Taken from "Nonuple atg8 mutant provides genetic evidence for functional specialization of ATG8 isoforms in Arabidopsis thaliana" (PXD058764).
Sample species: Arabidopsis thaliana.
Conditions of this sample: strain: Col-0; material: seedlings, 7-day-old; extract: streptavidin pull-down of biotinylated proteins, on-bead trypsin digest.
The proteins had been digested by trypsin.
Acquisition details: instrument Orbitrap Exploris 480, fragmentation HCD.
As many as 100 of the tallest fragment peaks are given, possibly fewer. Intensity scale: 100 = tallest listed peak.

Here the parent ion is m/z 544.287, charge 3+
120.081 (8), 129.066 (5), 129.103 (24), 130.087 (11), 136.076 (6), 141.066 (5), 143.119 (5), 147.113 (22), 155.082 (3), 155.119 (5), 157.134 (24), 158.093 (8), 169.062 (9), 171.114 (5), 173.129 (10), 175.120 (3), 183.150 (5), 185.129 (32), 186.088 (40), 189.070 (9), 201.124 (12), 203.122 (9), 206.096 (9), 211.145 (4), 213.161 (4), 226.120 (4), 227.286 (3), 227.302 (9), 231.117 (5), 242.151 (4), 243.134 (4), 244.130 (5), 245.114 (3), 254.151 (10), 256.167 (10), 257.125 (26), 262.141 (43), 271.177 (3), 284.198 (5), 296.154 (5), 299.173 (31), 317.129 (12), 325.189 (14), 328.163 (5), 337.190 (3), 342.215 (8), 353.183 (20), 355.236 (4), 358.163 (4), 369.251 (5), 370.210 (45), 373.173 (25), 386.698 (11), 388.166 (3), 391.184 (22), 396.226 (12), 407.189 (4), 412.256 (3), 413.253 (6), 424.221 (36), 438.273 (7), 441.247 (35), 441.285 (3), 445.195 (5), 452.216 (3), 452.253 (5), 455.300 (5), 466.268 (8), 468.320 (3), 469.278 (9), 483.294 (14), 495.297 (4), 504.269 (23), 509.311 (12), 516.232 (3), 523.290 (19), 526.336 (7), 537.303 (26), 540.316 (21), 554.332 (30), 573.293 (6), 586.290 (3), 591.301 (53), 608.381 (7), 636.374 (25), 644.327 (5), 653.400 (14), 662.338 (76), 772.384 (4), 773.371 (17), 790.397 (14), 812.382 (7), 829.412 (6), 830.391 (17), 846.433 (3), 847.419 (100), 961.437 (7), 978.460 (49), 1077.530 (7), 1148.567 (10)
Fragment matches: 129.103 = y1-H2O | 130.087 = y1-NH3 | 143.119 = internal AV-CO | 147.113 = y1 | 157.134 = a2 | 158.093 = internal AN-CO | 171.114 = internal AV | 173.129 = internal SL-CO | 185.129 = b2 | 186.088 = internal AN | 189.070 = internal MG | 201.124 = internal SL | 203.122 = internal VM-CO | 231.117 = internal VM | 243.134 = internal LE | 244.130 = y2-H2O | 245.114 = y2-NH3 | 256.167 = internal ALA | 257.125 = internal ANA | 262.141 = y2 | 271.177 = a3 | 284.198 = internal LAV | 296.154 = y5^2+ | 299.173 = b3 | 317.129 = internal MGQ | 342.215 = a4 | 353.183 = b4-NH3 | 355.236 = internal ALAV | 358.163 = internal LED | 370.210 = b4 | 373.173 = y3-H2O | 386.698 = y7-H2O^2+ | 388.166 = internal MGQA | 391.184 = y3 | 445.195 = internal SLED | 455.300 = a5 | 466.268 = b5-NH3 | 483.294 = b5 | 504.269 = y4 | 526.336 = a6 | 537.303 = b6-NH3 | 554.332 = b6 | 573.293 = y5-H2O | 591.301 = y5 | 636.374 = b7-NH3 | 644.327 = y6-H2O | 653.400 = b7 | 662.338 = y6 | 772.384 = y7-H2O | 773.371 = y7-NH3 | 790.397 = y7 | 829.412 = y8-H2O | 830.391 = y8-NH3 | 847.419 = y8 | 961.437 = y9-NH3 | 978.460 = y9 | 1077.530 = y10 | 1148.567 = y11
Assignment: IANALAVMGQASLEDK (99%)
Chemical formula: C69H119N19O24S; Bond coverage: 14 of 15; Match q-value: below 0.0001